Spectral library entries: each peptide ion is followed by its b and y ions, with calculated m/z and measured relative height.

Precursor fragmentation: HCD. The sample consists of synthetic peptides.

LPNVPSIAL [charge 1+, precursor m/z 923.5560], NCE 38
peak(608.340, 5)(b6+)  peak(500.308, 19)(y5+)
peak(424.255, 27)(b4+)  peak(325.187, 100)(b3+)
peak(211.144, 49)(b2+)  peak(203.139, 12)(y2+)
peak(132.102, 4)(y1+)

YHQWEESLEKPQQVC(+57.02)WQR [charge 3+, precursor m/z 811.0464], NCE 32
peak(1358.663, 11)(y10+)  peak(1229.621, 9)(y9+)
peak(1101.526, 100)(y8+)  peak(1066.005, 17)(y16++)
peak(1004.473, 16)(y7+)  peak(1001.976, 27)(y15++)
peak(908.936, 12)(y14++)  peak(876.414, 19)(y6+)
peak(779.893, 11)(y12++)  peak(748.356, 15)(y5+)
peak(649.287, 13)(y4+)  peak(615.314, 7)(y9++)
peak(551.267, 15)(y8++)  peak(429.188, 30)(b3+)
peak(301.130, 72)(b2+)  peak(175.119, 38)(y1+)

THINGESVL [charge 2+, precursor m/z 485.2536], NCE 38
peak(739.337, 22)(b7+)  peak(652.305, 25)(b6+)
peak(523.262, 16)(b5+)  peak(466.241, 18)(b4+)
peak(352.198, 59)(b3+)  peak(239.114, 100)(b2+)
peak(231.170, 9)(y2+)  peak(132.102, 77)(y1+)

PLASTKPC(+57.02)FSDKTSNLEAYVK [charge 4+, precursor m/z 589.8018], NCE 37
peak(1501.753, 7)(y13+)  peak(1354.685, 6)(y12+)
peak(1267.653, 5)(y11+)  peak(1152.626, 8)(y10+)
peak(1024.531, 25)(y9+)  peak(943.969, 6)(y16++)
peak(923.483, 29)(y8+)  peak(879.922, 61)(y15++)
peak(836.451, 16)(y7+)  peak(831.396, 13)(y14++)
peak(760.874, 11)(b14++)  peak(751.380, 10)(y13++)
peak(722.408, 28)(y6+)  peak(716.021, 6)(y19+++)
peak(609.324, 39)(y5+)  peak(602.787, 7)(b11++)
peak(598.356, 10)(b6+)  peak(586.950, 5)(y15+++)
peak(576.817, 5)(y10++)  peak(480.282, 46)(y4+)
peak(409.245, 35)(y3+)  peak(369.213, 10)(b4+)
peak(282.181, 30)(b3+)  peak(246.181, 59)(y2+)
peak(211.144, 100)(b2+)  peak(147.113, 98)(y1+)

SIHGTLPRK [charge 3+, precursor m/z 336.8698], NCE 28
peak(671.420, 50)(y6+)  peak(614.398, 13)(y5+)
peak(513.351, 11)(y4+)  peak(496.251, 19)(b5+)
peak(461.285, 2)(y8++)  peak(404.743, 65)(y7++)
peak(400.267, 100)(y3+)  peak(395.204, 7)(b4+)
peak(338.182, 9)(b3+)  peak(336.214, 9)(y6++)
peak(303.214, 6)(y2+)  peak(201.123, 4)(b2+)
peak(200.637, 12)(y3++)  peak(147.113, 13)(y1+)

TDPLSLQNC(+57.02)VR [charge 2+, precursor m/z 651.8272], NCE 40
peak(1086.572, 16)(y9+)  peak(989.520, 33)(y8+)
peak(876.436, 100)(y7+)  peak(789.404, 30)(y6+)
peak(676.320, 37)(y5+)  peak(548.261, 22)(y4+)
peak(543.790, 4)(y9++)  peak(514.251, 3)(b5+)
peak(434.218, 10)(y3+)  peak(395.205, 6)(y6++)
peak(314.135, 7)(b3+)  peak(274.187, 4)(y2+)
peak(217.082, 18)(b2+)  peak(175.119, 66)(y1+)

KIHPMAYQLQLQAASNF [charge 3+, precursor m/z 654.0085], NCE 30
peak(1323.724, 8)(b11+)  peak(1210.640, 11)(b10+)
peak(1082.582, 15)(b9+)  peak(969.497, 18)(b8+)
peak(897.970, 15)(b16++)  peak(841.439, 18)(b7+)
peak(797.432, 31)(b14++)  peak(761.914, 46)(b13++)
peak(726.395, 29)(b12++)  peak(678.376, 7)(b6+)
peak(662.366, 31)(b11++)  peak(607.338, 13)(b5+)
peak(605.824, 49)(b10++)  peak(541.794, 19)(b9++)
peak(485.252, 33)(b8++)  peak(379.245, 21)(b3+)
peak(280.129, 15)(y2+)  peak(166.086, 100)(y1+)

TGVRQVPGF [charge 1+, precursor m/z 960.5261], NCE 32
peak(641.373, 74)(b6+)  peak(542.305, 41)(b5+)
peak(419.229, 32)(y4+)  peak(414.246, 100)(b4+)
peak(320.160, 54)(y3+)

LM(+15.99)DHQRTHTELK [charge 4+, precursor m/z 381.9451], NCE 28
peak(633.288, 36)(b10++)  peak(575.310, 23)(y9++)
peak(506.780, 26)(y8++)  peak(471.230, 100)(y11+++)
peak(460.223, 28)(b11+++)  peak(442.751, 16)(y7++)
peak(422.218, 73)(y10+++)  peak(389.239, 14)(y3+)
peak(383.876, 59)(y9+++)  peak(261.127, 12)(b2+)
peak(260.197, 64)(y2+)  peak(245.647, 12)(y4++)
peak(147.113, 72)(y1+)

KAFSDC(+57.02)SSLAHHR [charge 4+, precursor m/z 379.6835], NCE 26
peak(633.358, 14)(y5+)  peak(549.267, 39)(b5+)
peak(520.274, 53)(y4+)  peak(484.230, 38)(y8++)
peak(449.237, 34)(y3+)  peak(434.240, 16)(b4+)
peak(404.215, 100)(y7++)  peak(360.699, 71)(y6++)
peak(347.208, 20)(b3+)  peak(317.183, 28)(y5++)
peak(312.178, 25)(y2+)  peak(260.641, 31)(y4++)
peak(225.122, 13)(y3++)  peak(175.119, 26)(y1+)

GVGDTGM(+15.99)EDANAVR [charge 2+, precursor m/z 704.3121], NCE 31
peak(1251.527, 42)(y12+)  peak(1079.479, 61)(y10+)
peak(978.431, 97)(y9+)  peak(921.409, 43)(y8+)
peak(774.374, 100)(y7+)  peak(645.331, 74)(y6+)
peak(626.267, 19)(y12++)  peak(540.243, 21)(y10++)
peak(530.305, 40)(y5+)  peak(461.208, 13)(y8++)
peak(459.267, 25)(y4+)  peak(430.193, 14)(b5+)
peak(345.224, 31)(y3+)  peak(329.146, 14)(b4+)
peak(274.187, 19)(y2+)  peak(214.119, 18)(b3+)
peak(175.119, 48)(y1+)  peak(157.097, 45)(b2+)

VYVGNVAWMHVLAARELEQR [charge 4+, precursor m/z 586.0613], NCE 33
peak(990.515, 25)(y17++)  peak(962.005, 6)(y16++)
peak(904.983, 17)(y15++)  peak(855.449, 100)(y14++)
peak(819.930, 72)(y13++)  peak(726.891, 50)(y12++)
peak(693.702, 5)(y18+++)  peak(661.370, 46)(y11++)
peak(660.679, 14)(y17+++)  peak(603.658, 2)(y15+++)
peak(592.841, 10)(y10++)  peak(570.635, 9)(y14+++)
peak(546.956, 3)(y13+++)  peak(545.304, 2)(y4+)
peak(543.307, 11)(y9++)  peak(533.272, 2)(b5+)
peak(486.765, 3)(y8++)  peak(484.930, 2)(y12+++)
peak(441.249, 9)(y11+++)  peak(303.178, 21)(y2+)
peak(263.139, 42)(b2+)  peak(175.119, 11)(y1+)

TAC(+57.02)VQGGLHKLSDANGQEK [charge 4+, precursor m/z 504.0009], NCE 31
peak(1089.553, 17)(y10+)  peak(961.458, 39)(y9+)
peak(848.374, 39)(y8+)  peak(840.937, 35)(y16++)
peak(791.403, 67)(y15++)  peak(761.342, 19)(y7+)
peak(727.373, 100)(y14++)  peak(719.859, 2)(b14++)
peak(698.863, 12)(y13++)  peak(670.352, 5)(y12++)
peak(646.315, 35)(y6+)  peak(637.983, 9)(y18+++)
peak(614.304, 47)(y17+++)  peak(613.810, 30)(y11++)
peak(575.278, 32)(y5+)  peak(560.960, 11)(y16+++)
peak(545.280, 15)(y10++)  peak(485.251, 8)(y14+++)
peak(466.244, 2)(y13+++)  peak(461.235, 43)(y4+)
peak(432.191, 8)(b4+)  peak(404.214, 2)(y3+)
peak(333.123, 16)(b3+)  peak(288.143, 2)(y5++)
peak(276.155, 15)(y2+)  peak(173.092, 68)(b2+)
peak(147.113, 13)(y1+)

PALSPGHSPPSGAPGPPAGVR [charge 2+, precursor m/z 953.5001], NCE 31
peak(1537.787, 10)(y17+)  peak(1440.734, 2)(y16+)
peak(1383.713, 3)(y15+)  peak(1246.654, 36)(y14+)
peak(1159.622, 100)(y13+)  peak(1156.575, 9)(b13+)
peak(1062.569, 9)(y12+)  peak(965.516, 2)(y11+)
peak(878.484, 2)(y10+)  peak(869.455, 7)(y19++)
peak(844.431, 2)(b9+)  peak(812.913, 17)(y18++)
peak(769.397, 66)(y17++)  peak(750.426, 22)(y8+)
peak(747.378, 41)(b8+)  peak(692.360, 6)(y15++)
peak(660.346, 19)(b7+)  peak(596.352, 6)(y6+)
peak(580.315, 15)(y13++)  peak(523.287, 2)(b6+)
peak(369.213, 12)(b4+)  peak(282.181, 6)(b3+)
peak(175.119, 7)(y1+)  peak(169.097, 6)(b2+)